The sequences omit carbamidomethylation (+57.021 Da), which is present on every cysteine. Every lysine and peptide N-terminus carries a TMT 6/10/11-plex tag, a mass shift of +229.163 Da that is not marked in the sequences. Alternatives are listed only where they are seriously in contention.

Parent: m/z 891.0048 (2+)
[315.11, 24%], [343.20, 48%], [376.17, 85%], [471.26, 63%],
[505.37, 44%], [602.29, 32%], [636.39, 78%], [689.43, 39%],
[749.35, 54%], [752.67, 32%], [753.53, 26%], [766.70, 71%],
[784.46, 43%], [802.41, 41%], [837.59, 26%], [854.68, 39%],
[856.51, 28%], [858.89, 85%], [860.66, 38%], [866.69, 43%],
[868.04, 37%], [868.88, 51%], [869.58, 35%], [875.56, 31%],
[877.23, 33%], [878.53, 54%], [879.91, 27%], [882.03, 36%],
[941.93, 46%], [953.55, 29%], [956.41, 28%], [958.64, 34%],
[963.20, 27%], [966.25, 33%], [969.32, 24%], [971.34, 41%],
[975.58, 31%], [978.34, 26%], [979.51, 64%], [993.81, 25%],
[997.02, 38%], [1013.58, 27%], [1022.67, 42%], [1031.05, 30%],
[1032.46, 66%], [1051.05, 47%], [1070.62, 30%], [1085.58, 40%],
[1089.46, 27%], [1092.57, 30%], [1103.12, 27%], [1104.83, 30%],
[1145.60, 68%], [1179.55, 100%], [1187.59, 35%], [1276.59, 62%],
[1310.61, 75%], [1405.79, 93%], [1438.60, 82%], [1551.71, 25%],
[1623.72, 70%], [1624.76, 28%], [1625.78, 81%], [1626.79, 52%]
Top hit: LQMSITEIMEK - 99%
Formula: C72[13C]8H139N15[15N]2O23S2 | Calculated mass: 1779.9880 Da | Explained intensity: 43% | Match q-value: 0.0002
Peak identities:
315.11 a1
343.20 b1
376.17 y1
471.26 b2
505.37 y2
602.29 b3
636.39 y3
689.43 b4
749.35 y4
802.41 b5
878.53 y5
882.03 precursor-H2O(2+)
979.51 y6
1032.46 b7
1092.57 y7
1145.60 b8
1179.55 y8
1276.59 b9
1310.61 y9
1405.79 b10
1438.60 y10

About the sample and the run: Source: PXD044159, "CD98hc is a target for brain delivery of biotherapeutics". The sample is from Homo sapiens. The digest was prepared with trypsin. Data were collected with CID fragmentation on Orbitrap Fusion. Expect fragment mass errors of up to 0.5 m/z.